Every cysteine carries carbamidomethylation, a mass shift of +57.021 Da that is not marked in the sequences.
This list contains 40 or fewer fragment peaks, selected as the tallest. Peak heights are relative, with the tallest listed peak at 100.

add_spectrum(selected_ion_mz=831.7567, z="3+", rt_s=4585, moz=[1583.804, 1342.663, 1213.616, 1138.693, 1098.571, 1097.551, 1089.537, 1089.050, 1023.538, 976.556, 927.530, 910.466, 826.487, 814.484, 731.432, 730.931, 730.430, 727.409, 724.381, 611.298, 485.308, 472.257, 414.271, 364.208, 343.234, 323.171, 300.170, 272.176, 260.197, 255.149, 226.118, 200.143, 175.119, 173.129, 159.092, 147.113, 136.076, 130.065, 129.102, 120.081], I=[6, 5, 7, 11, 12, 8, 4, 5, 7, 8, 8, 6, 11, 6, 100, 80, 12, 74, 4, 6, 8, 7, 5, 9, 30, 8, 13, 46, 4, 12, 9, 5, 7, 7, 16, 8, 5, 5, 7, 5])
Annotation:
- y1 +R, 175.119
- y6, 727.409
- y6^2+, 364.208
- y7 +V, 826.487
- y8 +T, 927.530
- y11 +N[Deamidated]GN, 1213.616
- y12 +E, 1342.663
- y14 +LQ, 1583.804
- y20^2+, 1097.551
- b2 +WI, 300.170
- b8, 910.466
- b9 +L, 1023.538
- a2, 272.176
- imm. W, 159.092
Peptide: WIMTAAHVLQEN[Deamidated]GNTVPNEVLR
Confidence: more likely than not
Other possibilities: WIMTAAHVLQENGN[Deamidated]TVPNEVLR (less likely)
The fragments leave the site open.

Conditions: The specimen is from Dicentrarchus labrax. Sample conditions: material: blood serum. The protein sample was treated with trypsin for digestion. Note that the instrument was Orbitrap Exploris 480.